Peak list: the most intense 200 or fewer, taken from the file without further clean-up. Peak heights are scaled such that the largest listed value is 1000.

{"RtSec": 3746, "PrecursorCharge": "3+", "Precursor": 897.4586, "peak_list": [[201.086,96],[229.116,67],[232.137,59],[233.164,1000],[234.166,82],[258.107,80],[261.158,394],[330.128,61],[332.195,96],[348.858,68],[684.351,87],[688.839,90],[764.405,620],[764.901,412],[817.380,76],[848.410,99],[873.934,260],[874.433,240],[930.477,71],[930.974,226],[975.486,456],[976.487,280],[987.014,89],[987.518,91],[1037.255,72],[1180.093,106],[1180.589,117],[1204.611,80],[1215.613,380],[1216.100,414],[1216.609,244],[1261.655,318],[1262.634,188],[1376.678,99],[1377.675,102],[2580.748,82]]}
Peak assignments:
201.086  internal AE
232.137  y2+
233.164  a2+
234.166  a2+ isotope
258.107  internal EQ
261.158  b2+
330.128  internal AEE
332.195  b3+
688.839  y13++
817.380  y15++
873.934  y16++
874.433  y16++ isotope
930.477  y17++
975.486  y9+
976.487  y9+ isotope
987.014  y18++
987.518  y18++ isotope
1180.093  y21++
1180.589  y21++ isotope
1204.611  y11+
1215.613  y22++
1261.655  y12+
1376.678  y13+
1377.675  y13+ isotope
Peptide: FIAEEQLLLQEN(+0.98)GTKPSSMELVGR
Est. probability: 0.85
Calculated monoisotopic mass: 2689.3633 Da | Mass error: -3.5 ppm | Backbone bonds with an ion: 11 of 23 | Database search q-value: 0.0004 | Protein match: Uncharacterized protein YMR124W (YMR124W, P39523) | Order not shown by the fragments: F1-I2, E4-Q6, Q10-E11, T14-K15, P16-V22, G23-R24

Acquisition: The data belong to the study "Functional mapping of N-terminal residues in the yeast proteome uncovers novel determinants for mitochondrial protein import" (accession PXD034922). Origin (species): Saccharomyces cerevisiae. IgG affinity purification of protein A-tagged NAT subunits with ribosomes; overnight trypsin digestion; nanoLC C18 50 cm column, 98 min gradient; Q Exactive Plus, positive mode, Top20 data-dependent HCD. Peptides were generated by digestion with trypsin. Fragmentation was carried out by HCD.